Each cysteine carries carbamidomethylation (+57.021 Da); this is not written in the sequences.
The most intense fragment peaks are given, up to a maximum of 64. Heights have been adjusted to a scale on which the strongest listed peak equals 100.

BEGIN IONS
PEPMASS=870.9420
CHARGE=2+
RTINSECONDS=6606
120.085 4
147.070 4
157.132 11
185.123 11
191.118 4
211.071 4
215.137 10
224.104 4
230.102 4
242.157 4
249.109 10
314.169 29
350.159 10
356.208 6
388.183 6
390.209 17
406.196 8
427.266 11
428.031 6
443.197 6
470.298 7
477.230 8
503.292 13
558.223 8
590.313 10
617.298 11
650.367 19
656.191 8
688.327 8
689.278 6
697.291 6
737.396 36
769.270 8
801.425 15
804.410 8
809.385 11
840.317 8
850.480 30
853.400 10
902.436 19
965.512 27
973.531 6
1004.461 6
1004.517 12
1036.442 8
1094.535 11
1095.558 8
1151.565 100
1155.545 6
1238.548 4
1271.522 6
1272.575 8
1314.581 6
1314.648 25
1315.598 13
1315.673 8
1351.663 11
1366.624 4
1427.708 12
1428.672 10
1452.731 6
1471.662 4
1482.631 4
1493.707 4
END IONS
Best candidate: ALELYGEDISFITNR (almost certain, 99%)
PTMs: none | Formula: C78H121N19O26 | Intensity explained: 53% | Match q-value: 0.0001 | Precursor neutral mass: 1739.869 Da | Stretches of unproven order: A1-E3, N14-R15
Fragment matches: a2+ = 157.132; int. IT = 215.137; b3+ = 314.169; int. ELY-H2O = 388.183; y3+ = 390.209; int. ELY = 406.196; y4+ = 503.292; b5+ = 590.313; y5+ = 650.367; y6+ = 737.396; y7+ = 850.480; y8+ = 965.512; y9+ = 1094.535; y10+ = 1151.565; y11+ = 1314.648; b12+ = 1351.663; y12+ = 1427.708; b13+ = 1452.731

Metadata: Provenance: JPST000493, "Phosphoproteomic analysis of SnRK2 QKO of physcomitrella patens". The proteins were cleaved with trypsin. The peptides were measured on TripleTOF 5600.